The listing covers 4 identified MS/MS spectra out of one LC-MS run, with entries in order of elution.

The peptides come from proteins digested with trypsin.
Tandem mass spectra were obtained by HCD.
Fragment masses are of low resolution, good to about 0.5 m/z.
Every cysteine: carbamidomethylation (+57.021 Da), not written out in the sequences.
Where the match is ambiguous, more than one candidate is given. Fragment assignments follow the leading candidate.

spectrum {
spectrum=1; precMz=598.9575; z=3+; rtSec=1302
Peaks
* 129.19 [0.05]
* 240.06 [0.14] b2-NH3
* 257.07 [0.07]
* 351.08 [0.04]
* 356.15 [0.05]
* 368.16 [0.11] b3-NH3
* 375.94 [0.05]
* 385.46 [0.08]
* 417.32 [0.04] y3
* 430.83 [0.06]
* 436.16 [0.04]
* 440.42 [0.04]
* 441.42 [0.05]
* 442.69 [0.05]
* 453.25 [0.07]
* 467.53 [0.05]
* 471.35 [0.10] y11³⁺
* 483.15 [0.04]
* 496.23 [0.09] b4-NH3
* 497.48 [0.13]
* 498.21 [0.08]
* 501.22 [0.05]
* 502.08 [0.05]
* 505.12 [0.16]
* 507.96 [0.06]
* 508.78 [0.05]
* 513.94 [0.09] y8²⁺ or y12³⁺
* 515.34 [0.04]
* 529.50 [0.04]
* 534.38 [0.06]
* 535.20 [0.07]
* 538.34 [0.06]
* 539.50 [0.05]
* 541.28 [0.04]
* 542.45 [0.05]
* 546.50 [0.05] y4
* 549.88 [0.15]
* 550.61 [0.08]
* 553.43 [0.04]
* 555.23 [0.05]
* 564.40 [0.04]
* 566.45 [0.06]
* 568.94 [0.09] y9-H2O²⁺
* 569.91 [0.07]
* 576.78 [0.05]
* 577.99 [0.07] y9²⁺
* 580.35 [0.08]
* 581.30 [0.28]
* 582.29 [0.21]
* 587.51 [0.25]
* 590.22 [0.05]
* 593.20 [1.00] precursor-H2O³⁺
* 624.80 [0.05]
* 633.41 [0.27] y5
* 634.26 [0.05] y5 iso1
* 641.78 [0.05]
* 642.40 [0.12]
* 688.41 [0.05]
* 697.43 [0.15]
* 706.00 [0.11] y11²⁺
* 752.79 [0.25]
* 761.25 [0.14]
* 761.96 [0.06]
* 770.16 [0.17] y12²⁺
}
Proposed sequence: QQQQQQQQHSENKR (99%)
Precursor mass error: -0.6 ppm; Intensity explained: 38%; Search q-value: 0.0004

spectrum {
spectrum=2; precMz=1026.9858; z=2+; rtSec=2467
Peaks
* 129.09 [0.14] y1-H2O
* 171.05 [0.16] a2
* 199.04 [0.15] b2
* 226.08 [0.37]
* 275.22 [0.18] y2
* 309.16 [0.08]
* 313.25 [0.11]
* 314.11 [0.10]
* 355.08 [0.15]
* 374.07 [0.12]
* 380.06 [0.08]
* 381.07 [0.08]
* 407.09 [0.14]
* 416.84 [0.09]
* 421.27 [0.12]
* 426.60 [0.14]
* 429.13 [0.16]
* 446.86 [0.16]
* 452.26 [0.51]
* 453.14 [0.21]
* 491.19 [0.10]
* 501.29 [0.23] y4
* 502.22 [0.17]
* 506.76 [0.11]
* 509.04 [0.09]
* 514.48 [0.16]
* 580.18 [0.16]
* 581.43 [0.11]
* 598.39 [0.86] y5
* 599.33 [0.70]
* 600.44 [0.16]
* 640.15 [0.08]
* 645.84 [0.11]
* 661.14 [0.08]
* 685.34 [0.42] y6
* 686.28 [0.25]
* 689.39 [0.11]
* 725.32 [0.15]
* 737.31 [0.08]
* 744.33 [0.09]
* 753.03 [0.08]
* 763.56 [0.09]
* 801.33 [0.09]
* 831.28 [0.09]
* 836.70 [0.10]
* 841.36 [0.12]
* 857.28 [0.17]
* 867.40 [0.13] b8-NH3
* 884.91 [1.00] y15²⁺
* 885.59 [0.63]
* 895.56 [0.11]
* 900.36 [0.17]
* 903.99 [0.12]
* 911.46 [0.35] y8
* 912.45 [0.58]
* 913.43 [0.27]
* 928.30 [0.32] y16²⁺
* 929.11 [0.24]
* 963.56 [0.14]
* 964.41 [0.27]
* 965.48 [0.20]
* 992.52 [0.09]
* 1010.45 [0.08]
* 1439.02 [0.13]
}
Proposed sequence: TPSPKEEDEEPESPPEKK (99%)
Precursor mass error: +1.7 ppm; Intensity explained: 30%; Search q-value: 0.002

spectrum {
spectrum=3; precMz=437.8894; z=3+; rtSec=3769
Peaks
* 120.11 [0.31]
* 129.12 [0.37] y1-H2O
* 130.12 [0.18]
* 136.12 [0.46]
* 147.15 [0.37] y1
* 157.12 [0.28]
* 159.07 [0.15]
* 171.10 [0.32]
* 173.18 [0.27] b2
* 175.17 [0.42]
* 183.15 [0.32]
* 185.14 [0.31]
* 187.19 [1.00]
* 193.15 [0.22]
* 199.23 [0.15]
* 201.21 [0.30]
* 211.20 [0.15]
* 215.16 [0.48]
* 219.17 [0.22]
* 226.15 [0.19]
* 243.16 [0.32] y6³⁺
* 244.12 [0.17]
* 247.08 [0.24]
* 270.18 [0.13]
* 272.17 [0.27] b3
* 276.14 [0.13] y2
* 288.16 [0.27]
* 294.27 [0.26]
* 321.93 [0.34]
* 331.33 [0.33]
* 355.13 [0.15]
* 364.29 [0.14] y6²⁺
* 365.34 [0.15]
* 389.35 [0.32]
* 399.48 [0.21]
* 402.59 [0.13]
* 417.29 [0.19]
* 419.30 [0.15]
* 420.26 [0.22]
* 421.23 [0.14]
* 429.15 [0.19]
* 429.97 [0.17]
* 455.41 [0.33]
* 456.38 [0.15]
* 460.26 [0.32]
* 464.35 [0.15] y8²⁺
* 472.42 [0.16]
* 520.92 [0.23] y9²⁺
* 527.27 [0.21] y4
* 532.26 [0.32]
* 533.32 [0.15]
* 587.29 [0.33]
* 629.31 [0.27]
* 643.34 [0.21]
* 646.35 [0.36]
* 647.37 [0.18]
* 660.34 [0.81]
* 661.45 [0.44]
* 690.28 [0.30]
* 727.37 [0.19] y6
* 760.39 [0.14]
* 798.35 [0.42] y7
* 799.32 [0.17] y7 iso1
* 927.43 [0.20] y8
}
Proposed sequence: DGVIEASINHEK (90%)
Precursor mass error: -0.2 ppm; Intensity explained: 20%

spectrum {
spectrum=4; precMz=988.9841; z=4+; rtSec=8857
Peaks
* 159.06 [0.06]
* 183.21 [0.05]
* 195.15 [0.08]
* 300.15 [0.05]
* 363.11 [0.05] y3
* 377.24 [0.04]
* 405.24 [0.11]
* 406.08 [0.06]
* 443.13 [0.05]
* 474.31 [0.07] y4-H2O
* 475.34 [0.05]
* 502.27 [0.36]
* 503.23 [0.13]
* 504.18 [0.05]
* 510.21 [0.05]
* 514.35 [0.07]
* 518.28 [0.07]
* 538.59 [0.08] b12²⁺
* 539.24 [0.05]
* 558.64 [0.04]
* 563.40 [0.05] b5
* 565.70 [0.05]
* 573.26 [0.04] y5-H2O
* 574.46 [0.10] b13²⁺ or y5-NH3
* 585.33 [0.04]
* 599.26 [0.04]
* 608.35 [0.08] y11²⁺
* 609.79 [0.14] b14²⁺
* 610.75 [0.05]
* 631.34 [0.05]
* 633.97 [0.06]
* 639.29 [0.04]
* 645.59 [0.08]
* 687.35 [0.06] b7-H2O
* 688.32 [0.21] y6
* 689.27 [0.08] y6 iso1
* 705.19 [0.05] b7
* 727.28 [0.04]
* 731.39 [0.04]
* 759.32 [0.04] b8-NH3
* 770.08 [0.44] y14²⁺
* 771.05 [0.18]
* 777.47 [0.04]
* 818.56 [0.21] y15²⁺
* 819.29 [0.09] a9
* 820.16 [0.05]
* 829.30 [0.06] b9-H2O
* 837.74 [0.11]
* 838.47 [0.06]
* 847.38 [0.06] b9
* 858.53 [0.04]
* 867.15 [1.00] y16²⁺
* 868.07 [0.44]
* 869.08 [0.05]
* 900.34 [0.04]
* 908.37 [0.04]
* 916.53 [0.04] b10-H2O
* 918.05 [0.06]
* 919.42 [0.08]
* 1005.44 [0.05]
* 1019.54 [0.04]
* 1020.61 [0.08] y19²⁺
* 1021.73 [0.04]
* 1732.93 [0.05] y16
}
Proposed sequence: SMTNEAAAASAAAAAATEEPPPPLPPPPEPISTEPVETSR (90%)
Precursor mass error: +0.6 ppm; Intensity explained: 49%; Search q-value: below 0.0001